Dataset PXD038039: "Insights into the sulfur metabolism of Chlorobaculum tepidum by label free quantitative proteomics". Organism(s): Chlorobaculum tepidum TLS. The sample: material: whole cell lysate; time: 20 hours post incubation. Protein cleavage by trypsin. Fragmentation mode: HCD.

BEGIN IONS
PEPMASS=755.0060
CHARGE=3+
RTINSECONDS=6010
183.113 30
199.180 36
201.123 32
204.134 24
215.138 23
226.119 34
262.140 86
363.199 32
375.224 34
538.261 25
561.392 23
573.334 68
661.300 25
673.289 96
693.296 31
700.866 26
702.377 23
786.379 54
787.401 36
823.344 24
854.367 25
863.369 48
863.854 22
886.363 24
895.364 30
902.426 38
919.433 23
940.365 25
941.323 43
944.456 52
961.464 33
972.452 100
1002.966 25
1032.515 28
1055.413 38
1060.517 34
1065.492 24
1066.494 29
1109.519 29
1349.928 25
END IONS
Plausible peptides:
1) TREGNDLWHEM(ox)MESGVIDK (prob. 0.95)
Modifications: oxidation on M11
Elemental formula: C94H147N27O34S2
Calculated monoisotopic mass: 2262.0045 Da
Precursor mass error: -3.7 ppm
Intensity explained: 41%
Backbone bonds with an ion: 9 of 18
Protein: ATP synthase subunit beta 2 (atpD2, Q8KAC9)
Location: 185-203
Neutral mass: 2261.996 Da
Matched peaks:
- y2, 262.140
- y3, 375.224
- b6, 673.289
- b11++, 693.296
- b7, 786.379
- b13++, 823.344
- b15-H2O++, 886.363
- b15++, 895.364
- a8, 944.456
- y9-CH4SO, 961.464
- b8, 972.452
- b9, 1109.519